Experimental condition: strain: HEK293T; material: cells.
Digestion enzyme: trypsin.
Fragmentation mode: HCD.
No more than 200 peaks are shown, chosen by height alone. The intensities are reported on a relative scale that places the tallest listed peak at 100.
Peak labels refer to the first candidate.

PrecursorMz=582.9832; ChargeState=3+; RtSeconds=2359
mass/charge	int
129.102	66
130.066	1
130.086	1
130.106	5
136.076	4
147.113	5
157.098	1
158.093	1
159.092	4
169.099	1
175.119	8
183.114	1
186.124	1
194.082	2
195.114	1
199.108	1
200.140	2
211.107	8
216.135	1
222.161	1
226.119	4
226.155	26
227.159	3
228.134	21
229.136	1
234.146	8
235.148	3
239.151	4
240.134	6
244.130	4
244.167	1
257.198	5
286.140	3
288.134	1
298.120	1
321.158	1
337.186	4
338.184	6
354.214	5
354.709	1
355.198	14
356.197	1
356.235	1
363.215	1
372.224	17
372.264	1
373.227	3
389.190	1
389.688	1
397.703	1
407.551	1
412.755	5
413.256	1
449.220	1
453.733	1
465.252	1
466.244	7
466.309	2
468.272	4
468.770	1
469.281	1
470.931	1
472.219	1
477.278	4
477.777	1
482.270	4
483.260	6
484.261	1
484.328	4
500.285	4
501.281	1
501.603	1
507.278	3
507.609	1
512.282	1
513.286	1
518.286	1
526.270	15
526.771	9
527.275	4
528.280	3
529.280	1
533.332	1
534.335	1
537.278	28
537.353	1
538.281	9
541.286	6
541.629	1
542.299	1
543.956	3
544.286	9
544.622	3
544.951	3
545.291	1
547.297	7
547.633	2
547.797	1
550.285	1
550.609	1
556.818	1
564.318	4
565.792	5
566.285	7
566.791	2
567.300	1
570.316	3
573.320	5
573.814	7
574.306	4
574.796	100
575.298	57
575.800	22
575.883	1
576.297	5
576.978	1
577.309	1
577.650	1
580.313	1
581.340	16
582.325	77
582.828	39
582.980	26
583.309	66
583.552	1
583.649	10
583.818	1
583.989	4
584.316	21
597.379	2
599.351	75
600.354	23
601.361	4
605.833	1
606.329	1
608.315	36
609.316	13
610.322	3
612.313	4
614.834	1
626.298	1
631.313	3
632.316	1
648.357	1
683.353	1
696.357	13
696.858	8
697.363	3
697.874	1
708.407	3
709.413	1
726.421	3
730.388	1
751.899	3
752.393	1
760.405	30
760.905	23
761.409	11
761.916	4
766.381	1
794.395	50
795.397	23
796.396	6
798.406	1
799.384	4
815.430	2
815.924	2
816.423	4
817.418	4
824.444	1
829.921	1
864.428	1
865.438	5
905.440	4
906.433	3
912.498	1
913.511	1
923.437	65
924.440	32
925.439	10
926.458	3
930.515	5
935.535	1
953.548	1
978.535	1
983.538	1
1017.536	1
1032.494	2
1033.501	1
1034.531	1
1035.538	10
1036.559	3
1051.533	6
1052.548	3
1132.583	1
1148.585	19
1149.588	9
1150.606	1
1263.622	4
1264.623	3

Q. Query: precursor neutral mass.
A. M = (m/z − 1.00728) × 3 = 1745.928 Da.

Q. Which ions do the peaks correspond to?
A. 136.076 is Imm-Y, 158.093 is y1-NH3, 159.092 is Imm-W, 175.119 is y1, 200.140 is a2, 211.107 is b2-NH3, 216.135 is int KD-CO, 226.155 is int PK, 227.159 is int PK 13C, 228.134 is b2, 229.136 is b2 13C, 244.130 is int KD, 257.198 is int KK, 321.158 is y2-NH3, 337.186 is int PKE-H2O, 338.184 is y2, 355.198 is int PKE, 372.224 is int KKD, 373.227 is int KKD 13C, 389.190 is y6-NH3++, 389.688 is y6-NH3++ 13C, 397.703 is y6++, 412.755 is b7++, 413.256 is b7++ 13C, 466.244 is y3, 466.309 is b4-H2O, 468.272 is b8-H2O++, 468.770 is b8-H2O++ 13C, 477.278 is b8++, 477.777 is b8++ 13C, 484.328 is b4, 500.285 is int QKKD, 526.270 is y8++, 526.771 is y8++ 13C, 527.275 is y8++ 13C2, 537.278 is y4, 538.281 is y4 13C, 565.792 is y9-H2O++, 566.285 is y9-NH3++, 566.791 is y9-NH3++ 13C, 570.316 is b9++, 574.796 is y9++, 575.298 is y9++ 13C, 575.800 is y9++ 13C2, 576.297 is y9++ 13C3, 576.978 is p-H2O+++, 577.309 is p-NH3+++, 581.340 is b5-H2O, 582.980 is p+++, 599.351 is b5, 600.354 is b5 13C, 601.361 is b5 13C2, 605.833 is b10++, 606.329 is b10++ 13C, 608.315 is y5, 609.316 is y5 13C, 610.322 is y5 13C2, 612.313 is int PKEWA, 683.353 is int PKEWAA, 696.357 is y11++, 696.858 is y11++ 13C, 697.363 is y11++ 13C2, 760.405 is y12++, 760.905 is y12++ 13C, 761.409 is y12++ 13C2, 761.916 is y12++ 13C3, 794.395 is y6, 795.397 is y6 13C, 796.396 is y6 13C2, 815.430 is y13-H2O++, 815.924 is y13-NH3++, 816.423 is y13-NH3++ 13C, 923.437 is y7, 924.440 is y7 13C, 925.439 is y7 13C2, 935.535 is b8-H2O, 953.548 is b8, 1051.533 is y8, 1148.585 is y9, 1149.588 is y9 13C, 1263.622 is y10, 1264.623 is y10 13C

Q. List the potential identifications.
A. VQKKDPKEWAAQYR, probability 99%